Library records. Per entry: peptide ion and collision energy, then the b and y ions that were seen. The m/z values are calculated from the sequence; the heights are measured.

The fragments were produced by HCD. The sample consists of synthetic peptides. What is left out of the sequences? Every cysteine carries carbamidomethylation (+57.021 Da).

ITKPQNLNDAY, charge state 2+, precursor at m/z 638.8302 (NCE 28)
182.081 100 y1
215.139 36 b2
253.118 38 y2
341.698 1 b6++
343.234 8 b3
368.145 6 y3
398.240 4 b7++
455.261 6 b8++
482.188 5 y4
512.775 73 b9++
531.764 1 y9++
548.293 16 b10++
568.345 8 b5
582.288 1 y10++
595.272 2 y5
709.315 2 y6
795.472 19 b7
837.374 2 y7
909.515 14 b8
934.427 32 y8
1024.542 37 b9
1062.521 27 y9
1095.579 28 b10
1163.569 16 y10

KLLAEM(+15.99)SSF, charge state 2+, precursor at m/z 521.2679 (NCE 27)
166.086 100 y1
242.186 8 b2
253.118 38 y2
340.150 8 y3
351.696 21 b6++
355.270 30 b3
395.212 5 b7++
426.307 20 b4
438.728 2 b8++
487.186 11 y4
555.350 26 b5
616.228 6 y5
687.265 8 y6
702.385 34 b6
789.417 40 b7
800.349 5 y7
876.450 69 b8

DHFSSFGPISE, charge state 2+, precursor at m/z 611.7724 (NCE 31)
148.060 29 y1
235.092 100 y2
253.093 16 b2
348.177 2 y3
389.661 6 b7++
400.162 14 b3
438.188 15 b8++
445.229 7 y4
487.194 8 b4
494.730 1 b9++
502.251 5 y5
538.246 5 b10++
574.226 7 b5
721.294 8 b6
778.315 67 b7
875.368 4 b8
970.452 2 y9
988.452 20 b9
1075.484 2 b10

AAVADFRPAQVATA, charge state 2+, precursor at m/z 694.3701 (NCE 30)
143.081 29 b2
191.103 100 y2
242.150 74 b3
262.140 16 y3
313.187 25 b4
361.208 5 y4
428.214 12 b5
489.267 2 y5
514.270 89 b10++
563.804 38 b11++
575.282 3 b6
599.322 9 b12++
649.846 13 b13++
657.357 7 y7
731.383 45 b7
813.458 12 y8
899.473 15 b9
960.526 21 y9
1027.532 93 b10
1075.553 27 y10
1126.600 54 b11
1146.590 34 y11
1197.637 67 b12
1245.659 6 y12

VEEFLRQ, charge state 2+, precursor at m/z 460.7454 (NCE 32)
147.076 15 y1
229.118 32 b2
282.169 2 y4++
303.178 15 y2
358.161 5 b3
416.262 17 y3
563.330 36 y4
692.373 100 y5
821.415 58 y6

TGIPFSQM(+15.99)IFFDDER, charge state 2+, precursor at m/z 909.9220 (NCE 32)
159.076 5 b2
175.119 9 y1
272.160 6 b3
304.162 55 y2
369.213 3 b4
419.188 16 y3
516.282 1 b5
534.215 13 y4
608.769 1 y9++
652.285 2 y10++
681.284 25 y5
725.819 3 y11++
774.345 100 y12++
828.352 50 y6
830.887 4 y13++
878.408 3 b8
941.436 30 y7
991.492 2 b9
1088.472 19 y8
1216.530 10 y9
1303.562 29 y10
1450.631 8 y11
1547.683 15 y12

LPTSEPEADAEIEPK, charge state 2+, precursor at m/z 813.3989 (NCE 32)
147.113 8 y1
211.144 27 b2
244.166 92 y2
312.192 17 b3
373.208 10 y3
399.224 10 b4
486.292 13 y4
528.266 31 b5
549.769 22 y10++
615.335 5 y5
686.372 16 y6
708.330 2 y13++
754.362 2 b7
756.857 35 y14++
801.399 7 y7
825.399 2 b8
872.436 11 y8
940.426 4 b9
1001.479 6 y9
1011.463 2 b10
1098.531 100 y10
1140.505 8 b11
1227.574 9 y11
1253.590 2 b12
1314.606 19 y12
1382.632 4 b13
1415.654 16 y13
1512.706 2 y14

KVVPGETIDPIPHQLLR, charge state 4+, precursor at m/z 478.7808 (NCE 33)
175.119 11 y1
228.171 2 b2
288.203 3 y2
325.203 6 y8+++
327.239 32 b3
333.706 18 y5++
356.205 2 b7++
382.232 100 y6++
401.287 5 y3
424.292 1 b4
438.774 5 y7++
470.261 3 b9++
481.313 10 b5
487.301 28 y8++
529.346 14 y4
544.814 18 y9++
601.356 3 y10++
610.356 17 b6
651.880 2 y11++
666.405 9 y5
711.404 16 b7
763.457 83 y6
876.541 2 y7
973.594 5 y8
1088.621 1 y9

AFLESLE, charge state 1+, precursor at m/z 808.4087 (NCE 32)
148.060 17 y1
219.113 100 b2
261.145 15 y2
332.197 58 b3
348.177 4 y3
461.239 14 b4
477.219 7 y4
548.271 12 b5
661.356 3 b6

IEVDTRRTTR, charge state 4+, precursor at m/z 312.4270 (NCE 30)
175.119 18 y1
230.477 2 y5+++
243.134 4 b2
264.160 100 y6+++
267.161 5 y4++
276.167 5 y2
302.502 8 y7+++
335.525 25 y8+++
342.202 1 b3
358.196 4 b9+++
377.214 7 y3
378.539 60 y9+++
395.736 6 y6++
453.249 6 y7++
502.783 1 y8++

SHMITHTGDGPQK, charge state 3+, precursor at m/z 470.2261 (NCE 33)
147.113 27 y1
225.098 100 b2
275.171 2 y2
354.168 11 b6++
356.139 28 b3
372.224 6 y3
404.692 5 b7++
420.204 7 y8++
429.246 29 y4
433.203 2 b8++
469.223 8 b4
470.728 12 y9++
490.716 9 b9++
519.227 37 b10++
527.270 8 y10++
544.273 6 y5
567.753 7 b11++
570.270 10 b5
592.790 18 y11++
601.294 23 y6
631.783 2 b12++
661.320 2 y12++
702.342 30 y7
707.329 3 b6
839.401 6 y8
940.448 7 y9
980.425 2 b9
1037.447 4 b10

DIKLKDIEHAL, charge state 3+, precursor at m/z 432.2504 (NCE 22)
132.102 12 y1
203.139 12 y2
229.118 11 b2
291.666 1 y5++
299.700 4 b5++
340.198 3 y3
349.179 5 y6++
357.213 14 b3
413.227 6 y7++
413.755 2 b7++
469.241 10 y4
469.769 13 y8++
533.816 100 y9++
546.806 43 b9++
582.325 47 y5
590.358 5 y10++
598.392 5 b5
697.352 10 y6
713.419 1 b6
825.446 2 y7

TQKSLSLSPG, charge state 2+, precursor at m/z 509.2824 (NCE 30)
173.092 100 y2
230.114 6 b2
260.124 13 y3
358.208 2 b3
445.241 3 b4
471.766 2 b9++
558.325 3 b5
645.357 4 b6
758.441 3 b7
788.451 3 y8
845.473 13 b8